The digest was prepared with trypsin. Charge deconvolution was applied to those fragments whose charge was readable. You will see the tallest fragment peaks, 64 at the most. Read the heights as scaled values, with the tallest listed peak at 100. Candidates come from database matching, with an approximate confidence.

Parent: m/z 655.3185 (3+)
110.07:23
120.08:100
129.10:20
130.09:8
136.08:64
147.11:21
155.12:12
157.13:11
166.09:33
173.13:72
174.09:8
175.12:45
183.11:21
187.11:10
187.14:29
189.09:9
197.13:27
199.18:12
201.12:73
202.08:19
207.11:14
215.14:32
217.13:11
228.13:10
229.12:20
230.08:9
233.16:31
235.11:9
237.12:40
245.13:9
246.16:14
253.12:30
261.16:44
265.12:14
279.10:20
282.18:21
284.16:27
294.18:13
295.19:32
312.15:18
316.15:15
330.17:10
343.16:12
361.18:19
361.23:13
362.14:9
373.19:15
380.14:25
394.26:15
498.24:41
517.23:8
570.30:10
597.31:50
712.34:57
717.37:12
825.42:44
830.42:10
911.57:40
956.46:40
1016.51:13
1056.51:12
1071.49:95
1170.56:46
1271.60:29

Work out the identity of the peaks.
* 175.12 = y1
* 361.18 = y3
* 498.24 = y4
* 597.31 = y5
* 712.34 = y6
* 825.42 = y7
* 956.46 = y8
* 1071.49 = y9
* 1170.56 = y10
* 1271.60 = y11
* 201.12 = b2
* 183.11 = b2-H2O
* 284.16 = b3-H2O
* 173.13 = a2
* 187.14 = internal-LT-CO
* 189.09 = internal-ST
* 197.13 = internal-LT-H2O
* 215.14 = internal-LT
* 217.13 = internal-ML-CO
* 229.12 = internal-DL
* 237.12 = internal-TY-CO
* 245.13 = internal-ML
* 265.12 = internal-TY
* 279.10 = internal-YD
* 312.15 = internal-DLT-H2O
* 316.15 = internal-TVD
* 330.17 = internal-DLT
* 362.14 = internal-TYD-H2O
* 380.14 = internal-TYD
* 110.07 = Imm-H
* 136.08 = Imm-Y

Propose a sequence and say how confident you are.
* LSTYDLTVDMLDVHADR	firm

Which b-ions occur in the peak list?
b2.

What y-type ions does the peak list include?
y1, y3, y4, y5, y6, y7, y8, y9, y10 and y11.

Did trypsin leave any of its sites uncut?
Count: 0.

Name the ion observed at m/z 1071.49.
The signal at m/z 1071.49 corresponds to y9, namely the last 9 residues (DMLDVHADR), charge 1+.